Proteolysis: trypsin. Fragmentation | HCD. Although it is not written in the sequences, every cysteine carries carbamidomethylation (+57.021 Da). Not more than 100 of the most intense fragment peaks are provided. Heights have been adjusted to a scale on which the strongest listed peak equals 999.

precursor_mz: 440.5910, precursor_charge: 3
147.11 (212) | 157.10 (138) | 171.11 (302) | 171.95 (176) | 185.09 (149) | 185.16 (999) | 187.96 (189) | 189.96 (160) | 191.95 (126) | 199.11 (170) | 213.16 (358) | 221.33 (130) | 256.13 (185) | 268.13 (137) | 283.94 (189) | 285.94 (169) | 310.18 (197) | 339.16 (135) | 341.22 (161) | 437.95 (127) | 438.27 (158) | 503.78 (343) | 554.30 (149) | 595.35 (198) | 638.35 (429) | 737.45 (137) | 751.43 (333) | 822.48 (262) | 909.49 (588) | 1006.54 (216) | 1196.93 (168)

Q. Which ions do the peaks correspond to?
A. y1 at 147.11, internal PS-CO at 157.10, internal TP-CO at 171.11, internal PS at 185.09, a2 at 185.16, internal TP at 199.11, b2 at 213.16, internal PSA at 256.13, y2 at 310.18, y3 at 438.27, y9²⁺ at 503.78, y10²⁺ at 554.30, y5 at 638.35, y6 at 751.43, y7 at 822.48, y8 at 909.49, y9 at 1006.54

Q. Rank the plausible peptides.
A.
1. VITPSAIAEKYK [99%]

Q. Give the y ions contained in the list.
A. y1, y2, y3, y5, y6, y7, y8, y9 and y10.